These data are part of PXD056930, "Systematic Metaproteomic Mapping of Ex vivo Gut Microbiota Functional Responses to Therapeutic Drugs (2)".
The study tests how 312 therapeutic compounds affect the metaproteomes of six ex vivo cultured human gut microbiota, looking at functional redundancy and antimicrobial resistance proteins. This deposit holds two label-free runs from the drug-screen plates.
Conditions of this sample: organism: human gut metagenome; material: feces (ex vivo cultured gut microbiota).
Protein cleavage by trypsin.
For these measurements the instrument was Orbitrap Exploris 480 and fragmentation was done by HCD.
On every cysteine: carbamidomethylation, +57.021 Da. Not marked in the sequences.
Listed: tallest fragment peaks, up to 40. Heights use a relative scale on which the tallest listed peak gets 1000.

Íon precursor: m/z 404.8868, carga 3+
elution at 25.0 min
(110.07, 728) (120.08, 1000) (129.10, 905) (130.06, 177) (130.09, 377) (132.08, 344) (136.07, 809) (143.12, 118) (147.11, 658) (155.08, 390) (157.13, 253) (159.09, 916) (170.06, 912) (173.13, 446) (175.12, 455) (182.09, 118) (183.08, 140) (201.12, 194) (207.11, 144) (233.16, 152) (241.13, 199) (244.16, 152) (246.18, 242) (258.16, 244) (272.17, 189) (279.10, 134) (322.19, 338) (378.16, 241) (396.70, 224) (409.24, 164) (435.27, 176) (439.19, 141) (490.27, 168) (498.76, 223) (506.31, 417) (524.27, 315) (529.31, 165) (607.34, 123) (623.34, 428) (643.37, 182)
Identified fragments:
175.12 y1 +R
435.27 y3 +FI
506.31 y4 +A
643.37 y5 +H
322.19 y5(2+)
498.76 y8-NH3(2+)
182.09 b2-H2O
183.08 b2-NH3
439.19 b4-H2O
110.07 H immonium
120.08 F immonium
Call: QAQEIHAFIR
Estimated probability: 0.85
Other candidates: something else (prob. 0.15)
Elemental formula: C54H85N17O15
Precursor mass error: -2.1 ppm
Intensity explained: 29%
Cleavages seen: 4 of 9
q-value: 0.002
Observed mass: 1211.639 Da
Order not shown by the fragments: Q1-I5, F8-I9